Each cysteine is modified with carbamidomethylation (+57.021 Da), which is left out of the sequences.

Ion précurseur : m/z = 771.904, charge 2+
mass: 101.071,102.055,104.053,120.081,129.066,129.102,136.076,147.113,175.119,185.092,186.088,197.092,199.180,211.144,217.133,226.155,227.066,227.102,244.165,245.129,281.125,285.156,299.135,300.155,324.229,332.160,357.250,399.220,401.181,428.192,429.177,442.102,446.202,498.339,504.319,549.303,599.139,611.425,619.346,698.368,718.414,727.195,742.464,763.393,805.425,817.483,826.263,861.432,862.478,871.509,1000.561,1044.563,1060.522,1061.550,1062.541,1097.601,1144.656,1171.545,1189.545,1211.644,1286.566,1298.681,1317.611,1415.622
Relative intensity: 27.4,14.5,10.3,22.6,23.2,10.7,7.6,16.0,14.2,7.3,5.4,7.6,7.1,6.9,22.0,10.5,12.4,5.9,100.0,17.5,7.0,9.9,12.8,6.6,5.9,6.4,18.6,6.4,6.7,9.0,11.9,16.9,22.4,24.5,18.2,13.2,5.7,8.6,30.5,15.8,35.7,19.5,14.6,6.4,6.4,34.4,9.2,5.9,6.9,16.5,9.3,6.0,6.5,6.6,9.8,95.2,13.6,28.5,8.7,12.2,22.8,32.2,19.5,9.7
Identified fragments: {"y1": 175.119, "y4": 498.339, "y5": 611.425, "y6": 742.464, "y7": 871.509, "y8": 1000.561, "y9": 1097.601, "y9++": 549.303, "y10": 1211.644, "y11": 1298.681, "y12++": 698.368, "b2": 245.129, "b3": 332.160, "b4": 446.202, "b4-H2O": 428.192, "b4-NH3": 429.177, "a2": 217.133, "p-NH3++": 763.393, "internal-PSN-H2O": 281.125, "internal-PSN": 299.135, "internal-LPI": 324.229, "Imm-E": 102.055, "Imm-M": 104.053, "Imm-F": 120.081}
Shortlist: {"FPSNPEEMLPILR": "99%"}
Chemical formula: C70H111N17O20S
Intensity explained: 41%
Order not shown by the fragments: P10-L12

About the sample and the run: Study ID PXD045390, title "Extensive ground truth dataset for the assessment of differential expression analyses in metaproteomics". Proteins were cut into peptides with trypsin. Tandem mass spectra were obtained on Orbitrap Exploris 480 by means of HCD fragmentation.